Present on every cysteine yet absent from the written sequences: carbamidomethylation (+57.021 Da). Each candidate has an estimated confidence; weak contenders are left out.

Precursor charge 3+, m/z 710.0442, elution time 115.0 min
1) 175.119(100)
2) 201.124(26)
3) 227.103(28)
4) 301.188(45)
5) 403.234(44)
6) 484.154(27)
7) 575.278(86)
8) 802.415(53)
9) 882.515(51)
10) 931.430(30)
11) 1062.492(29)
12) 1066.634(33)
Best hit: IPGLLAPYGLAMENLGDIDR [probable, 90%]
Molecular formula: C95H154N24O29S; Theoretical neutral mass: 2127.1034 Da; Cleavages seen: 7 of 19; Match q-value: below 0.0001; Stretches of unproven order: I1-G9, L10-A11, N14-L15, G16-D17, I18-D19
Annotated peaks:
175.119,y1
403.234,y3
575.278,y5
802.415,y7
882.515,b9
931.430,y8
1062.492,y9
1066.634,b11

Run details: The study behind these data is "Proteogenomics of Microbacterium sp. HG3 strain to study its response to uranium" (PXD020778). The sample derives from Microbacterium sp. Experimental condition: strain: HG3. The protease used was trypsin. The measurements were made on Q Exactive HF.